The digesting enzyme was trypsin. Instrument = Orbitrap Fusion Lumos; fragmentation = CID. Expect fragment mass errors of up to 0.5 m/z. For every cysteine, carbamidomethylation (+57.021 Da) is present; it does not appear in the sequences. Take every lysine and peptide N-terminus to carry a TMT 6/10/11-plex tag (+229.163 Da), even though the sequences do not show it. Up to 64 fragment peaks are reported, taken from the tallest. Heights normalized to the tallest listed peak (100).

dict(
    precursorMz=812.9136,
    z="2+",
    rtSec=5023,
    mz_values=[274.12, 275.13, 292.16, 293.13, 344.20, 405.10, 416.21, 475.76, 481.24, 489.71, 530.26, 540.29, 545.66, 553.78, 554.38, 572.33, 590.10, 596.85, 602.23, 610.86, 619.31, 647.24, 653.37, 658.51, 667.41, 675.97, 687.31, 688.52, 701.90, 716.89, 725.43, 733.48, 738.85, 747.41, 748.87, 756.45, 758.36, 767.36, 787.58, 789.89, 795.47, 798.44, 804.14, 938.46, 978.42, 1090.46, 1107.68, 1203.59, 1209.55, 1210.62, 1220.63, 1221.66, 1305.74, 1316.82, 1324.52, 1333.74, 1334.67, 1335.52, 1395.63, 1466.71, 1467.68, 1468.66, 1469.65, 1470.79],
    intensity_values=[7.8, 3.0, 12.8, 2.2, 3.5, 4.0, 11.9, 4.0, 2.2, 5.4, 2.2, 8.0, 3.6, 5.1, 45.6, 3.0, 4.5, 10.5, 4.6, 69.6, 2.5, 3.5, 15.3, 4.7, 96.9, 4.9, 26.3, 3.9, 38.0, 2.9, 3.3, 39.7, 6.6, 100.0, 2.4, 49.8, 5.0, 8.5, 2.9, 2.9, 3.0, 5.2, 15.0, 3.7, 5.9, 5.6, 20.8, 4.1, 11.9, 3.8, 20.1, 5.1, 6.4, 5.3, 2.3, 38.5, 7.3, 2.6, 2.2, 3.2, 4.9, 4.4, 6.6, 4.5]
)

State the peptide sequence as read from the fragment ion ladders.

With m/z 812.9136 and charge 2+, the precursor has a neutral mass of 1623.813 Da.

The y ions, taken from the C-terminus, build up from water plus a proton (19.018):
y2 292.16: +273.14 = perhaps C(+57.02) + L/I, or S + W (order unknown)
y3 405.10: +112.94 = L/I
y(n) 938.46: +533.36 = a gap that this step does not resolve
y(n) 1209.55: +271.09 = perhaps D + R (order unknown)
y(n) 1324.52: +114.97 = D
End of the y ladder to MH+: 300.30 = A with the terminal +229.16

The b series goes from the N-terminus, and its starting value is a proton (1.007):
b(n) 416.21: +415.20 = perhaps W, or A + D, or E + G, or S + V, after taking off the terminal +229.16 (order unknown)
b(n) 572.33: +156.12 = R
b(n) 687.31: +114.98 = D
b(n) 978.42: +291.11 = perhaps C(+57.02) + M, or Q + Y (order unknown)
b(n) 1107.68: +129.26 = E
b(n) 1220.63: +112.95 = L/I
b(n) 1333.74: +113.11 = L/I
Subtract the last b ion from the whole peptide (MH+, less water): 273.07 = perhaps C(+57.02) + L/I, or S + W (order unknown)

The steps fix ADRD(291.11 Da)ELL(273.14 Da), where a mass stands for residues that they leave open. Read L as L or I.

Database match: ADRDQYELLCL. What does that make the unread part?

QY accounts for the 291.11 gap (calc. 291.122).
C[Carbamidomethyl]L accounts for the 273.14 gap (calc. 273.115).
Whole peptide: calculated 1623.813 Da, measured 1623.813.

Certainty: 0.99
Peak annotations: 274.12 [y2-H2O], 292.16 [y2], 405.10 [y3], 416.21 [b2], 554.38 [b7^2 or b3-H2O], 572.33 [b3], 610.86 [b8^2], 667.41 [b9^2], 687.31 [b4], 747.41 [b10^2], 798.44 [b5-NH3], 804.14 [parent-H2O^2], 938.46 [y7], 978.42 [b6], 1090.46 [b7-NH3], 1107.68 [b7], 1203.59 [b8-NH3], 1209.55 [y9], 1210.62 [y9 isotope], 1220.63 [b8], 1221.66 [b8 isotope], 1305.74 [a9], 1316.82 [b9-NH3], 1324.52 [y10], 1333.74 [b9], 1334.67 [b9 isotope]